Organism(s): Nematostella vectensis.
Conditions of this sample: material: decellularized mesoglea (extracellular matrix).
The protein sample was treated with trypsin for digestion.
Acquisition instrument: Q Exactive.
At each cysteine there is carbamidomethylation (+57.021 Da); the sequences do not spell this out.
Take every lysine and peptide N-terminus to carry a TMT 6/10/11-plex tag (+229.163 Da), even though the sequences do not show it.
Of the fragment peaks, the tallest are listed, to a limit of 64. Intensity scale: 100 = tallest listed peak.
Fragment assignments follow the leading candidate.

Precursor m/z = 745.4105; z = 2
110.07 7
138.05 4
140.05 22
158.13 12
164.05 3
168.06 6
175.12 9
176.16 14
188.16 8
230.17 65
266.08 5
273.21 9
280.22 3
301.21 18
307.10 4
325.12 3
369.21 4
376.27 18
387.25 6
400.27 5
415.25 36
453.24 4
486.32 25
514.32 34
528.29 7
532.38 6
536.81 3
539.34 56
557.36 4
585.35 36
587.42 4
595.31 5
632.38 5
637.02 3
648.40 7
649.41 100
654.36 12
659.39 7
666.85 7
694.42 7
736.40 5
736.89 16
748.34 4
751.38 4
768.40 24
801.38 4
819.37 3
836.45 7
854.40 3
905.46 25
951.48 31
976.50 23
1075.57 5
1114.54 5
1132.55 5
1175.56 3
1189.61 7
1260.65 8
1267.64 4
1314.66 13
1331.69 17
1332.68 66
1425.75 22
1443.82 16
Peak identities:
intact tag	230.17
y2	539.34
b4	585.35
b2	415.25
b3	514.32
b7	951.48
y5	905.46
a3	486.32
y4	768.40
y6	976.50
y1	376.27
b1	301.21
p-NH3 2+	736.89
y3	654.36
a1	273.21
y8	1189.61
b6	836.45
H immonium	110.07
a2	387.25
y7	1075.57
b8	1114.54
p-H2O 2+	736.40
y8 2+	595.31
a4	557.36
y5 2+	453.24
y4-NH3	751.38
Possible peptides:
  ANVAHNDYK - 0.99
Molecular formula: C60[13C]8H106N16[15N]2O19; Backbone bonds with an ion: 8 of 8; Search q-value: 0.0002; Protein: Uncharacterized protein (NEMVEDRAFT_v1g370, A7SXE4); Residues: 312-320; Species: Nematostella vectensis; Neutral mass: 1488.806 Da